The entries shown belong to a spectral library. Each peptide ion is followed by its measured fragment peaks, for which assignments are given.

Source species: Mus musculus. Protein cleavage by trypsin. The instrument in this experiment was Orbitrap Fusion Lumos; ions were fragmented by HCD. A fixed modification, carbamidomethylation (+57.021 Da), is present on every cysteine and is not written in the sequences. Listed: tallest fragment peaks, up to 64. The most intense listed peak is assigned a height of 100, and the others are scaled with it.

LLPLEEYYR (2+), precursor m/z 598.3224
110.071 = 14, 115.086 = 3,
116.070 = 2, 119.525 = 2,
120.080 = 11, 129.102 = 17,
130.086 = 4, 136.076 = 7 <Imm-Y>,
147.113 = 5, 157.098 = 3,
157.850 = 3, 167.082 = 3,
175.119 = 17 <y1>, 178.234 = 6,
183.149 = 47 <int. LP-CO>, 199.180 = 43 <a2>,
201.123 = 3, 211.144 = 21 <int. LP>,
213.087 = 4, 226.118 = 5,
227.175 = 13 <b2>, 242.147 = 3,
244.165 = 7, 321.155 = 5 <y2-NH3>,
340.187 = 8 <int. PLE>, 341.146 = 7,
353.143 = 3, 469.228 = 5 <int. PLEE>,
476.233 = 3 <y7-H2O++>, 485.238 = 59 <y7++>,
501.246 = 11 <y3>, 570.284 = 3,
580.269 = 4, 630.290 = 27 <y4>,
714.408 = 4, 741.317 = 7 <y5-H2O>,
759.331 = 82 <y5>, 759.472 = 2,
872.416 = 48 <y6>, 969.280 = 2,
969.468 = 100 <y7>, 1187.143 = 4
Match probability: 99%

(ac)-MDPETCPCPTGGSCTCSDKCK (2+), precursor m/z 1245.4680
178.239 = 11, 199.107 = 20 <int. PT>,
213.086 = 11 <int. DP>, 227.102 = 70 <int. PE>,
229.142 = 8, 230.095 = 24 <int. CP-CO>,
258.091 = 52 <int. CP>, 262.084 = 16 <int. TC>,
289.134 = 9 <y2-H2O>, 300.157 = 9,
307.145 = 39 <y2>, 310.140 = 65 <int. PET-H2O>,
328.151 = 52 <int. PET>, 342.130 = 33 <int. DPE>,
342.400 = 7, 379.159 = 11,
386.139 = 19 <b3>, 408.399 = 8,
418.124 = 27 <int. CPC>, 425.168 = 31,
435.240 = 23 <y3>, 442.179 = 11,
443.179 = 20 <int. DPET>, 444.771 = 9,
460.191 = 24, 470.176 = 20,
488.183 = 27 <int. PETC>, 497.648 = 9,
506.226 = 9, 515.181 = 26 <b4>,
550.265 = 15 <y4>, 577.806 = 9,
598.219 = 26 <b5-H2O>, 616.231 = 15 <b5>,
637.299 = 10 <y5>, 729.287 = 8 <y13++>,
729.797 = 13, 730.284 = 11,
760.272 = 9, 797.327 = 22 <y6>,
857.839 = 23 <y15++>, 898.367 = 16 <y7>,
938.354 = 20, 1023.362 = 14,
1058.409 = 14 <y8>, 1092.421 = 13 <y19-H2O++>,
1092.902 = 10 <y19-NH3++>, 1101.417 = 13 <y19++>,
1101.920 = 52, 1145.446 = 13 <y9>,
1147.550 = 14, 1202.459 = 31 <y10>,
1259.479 = 49 <y11>, 1280.431 = 13,
1360.505 = 12, 1409.502 = 10,
1439.581 = 18 <y13-H2O>, 1440.542 = 16 <y13-NH3>,
1457.578 = 100 <y13>, 1459.568 = 20,
1476.200 = 9, 1617.622 = 15 <y14>,
1714.663 = 53 <y15>, 1715.660 = 62 <y15 iso1>
Match probability: 99%